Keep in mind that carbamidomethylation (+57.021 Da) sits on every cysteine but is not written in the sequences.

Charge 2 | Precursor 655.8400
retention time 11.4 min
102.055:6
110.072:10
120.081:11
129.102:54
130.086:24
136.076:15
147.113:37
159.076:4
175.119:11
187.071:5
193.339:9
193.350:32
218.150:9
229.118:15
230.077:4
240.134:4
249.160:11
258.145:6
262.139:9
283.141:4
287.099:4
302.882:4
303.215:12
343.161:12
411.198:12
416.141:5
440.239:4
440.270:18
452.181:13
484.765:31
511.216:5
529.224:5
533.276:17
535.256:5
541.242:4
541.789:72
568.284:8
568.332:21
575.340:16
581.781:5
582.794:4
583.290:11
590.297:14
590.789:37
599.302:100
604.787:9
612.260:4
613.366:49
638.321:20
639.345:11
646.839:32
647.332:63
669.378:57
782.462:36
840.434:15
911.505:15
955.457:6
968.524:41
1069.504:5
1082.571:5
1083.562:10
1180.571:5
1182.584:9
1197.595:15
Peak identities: y1 +K at 147.11; y2 +R at 303.22; y3 +H at 440.27; y4 +Q at 568.33; y5 +T at 669.38; y6 +I at 782.46; y7 +E at 911.51; y8 +G at 968.52; y8^2 at 484.77; y9 +N at 1082.57; y9^2 at 541.79; y10 +N[Deamidated] at 1197.60; y10^2 at 599.30; b2 +LN[Deamidated] at 229.12; b3 +N at 343.16; b5 +GE at 529.22; b10^2 at 582.79; y1-H2O at 129.10; y1-NH3 at 130.09; y9-NH3^2 at 533.28; y10-NH3 at 1180.57; y10-H2O^2 at 590.30; y10-NH3^2 at 590.79; b5-H2O at 511.22; parent-H2O^2 at 646.84; parent-NH3^2 at 647.33; int. GE-CO at 159.08; int. GE at 187.07; int. N[Deamidated]N at 230.08; int. N[Deamidated]NG at 287.10; int. N[Deamidated]NGE at 416.14; Imm-E at 102.06; Imm-H at 110.07
Suggested sequence: LN[Deamidated]NGEITQHRK (confidence 0.99)
Chemical formula: C54H91N19O19; Calculated mass: 1309.6739 Da; Mass error: -6.4 ppm; Intensity explained: 70%; Bonds covered: 10 of 10; Taxon: Homo sapiens; Order not shown by the fragments: none

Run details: Derived from Homo sapiens. The sample: material: blood plasma; clinical group: obesity; extract: undepleted plasma digest. The sample was digested using trypsin. Ions fragmented via HCD.